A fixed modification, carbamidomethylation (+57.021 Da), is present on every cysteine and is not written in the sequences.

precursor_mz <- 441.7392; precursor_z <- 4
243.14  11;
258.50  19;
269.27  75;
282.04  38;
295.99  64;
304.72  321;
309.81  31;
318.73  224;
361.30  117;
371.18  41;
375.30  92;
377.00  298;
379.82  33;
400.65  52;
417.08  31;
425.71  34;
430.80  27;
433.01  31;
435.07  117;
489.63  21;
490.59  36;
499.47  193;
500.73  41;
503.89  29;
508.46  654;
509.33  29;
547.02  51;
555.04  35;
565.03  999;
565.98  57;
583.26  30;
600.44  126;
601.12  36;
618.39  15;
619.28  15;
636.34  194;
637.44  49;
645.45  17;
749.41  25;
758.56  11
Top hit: CKEFALEQIELQKK
Confidence in the match: 0.99
Modified residues: only the fixed ones; Molecular formula: C78H130N20O24S; Monoisotopic mass: 1762.9288 Da; Mass error: -0.6 ppm; Explained intensity: 69%; Cleavages seen: 4 of 13; From protein: Isoleucine--tRNA ligase (ileS, A6QG93); Position in protein: 124-137; Precursor neutral mass: 1762.928 Da
Annotation: 318.73 [b5^2+], 375.30 [b6^2+], 377.00 [y9^3+], 435.07 [y7-H2O^2+ or y7-NH3^2+], 499.47 [y8-H2O^2+ or y4-NH3], 503.89 [b8^2+], 508.46 [y8^2+], 565.03 [y9^2+], 600.44 [y10^2+], 636.34 [b5], 637.44 [b5 iso1], 749.41 [b6]

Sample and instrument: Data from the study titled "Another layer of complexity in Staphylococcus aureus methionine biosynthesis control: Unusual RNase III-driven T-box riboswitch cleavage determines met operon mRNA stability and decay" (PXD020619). Derived from Staphylococcus aureus subsp. aureus str. Newman. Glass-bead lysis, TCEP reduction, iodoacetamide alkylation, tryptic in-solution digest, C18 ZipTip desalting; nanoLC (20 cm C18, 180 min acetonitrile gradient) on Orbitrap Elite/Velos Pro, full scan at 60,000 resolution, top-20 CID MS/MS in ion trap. The sample: strain: Newman; material: cells; medium: chemically defined medium without methionine; treatment: methionine addition after methionine deprivation; dose: 10 mM methionine. Peptides were produced with trypsin as the protease. Fragment tolerance: 0.5 m/z.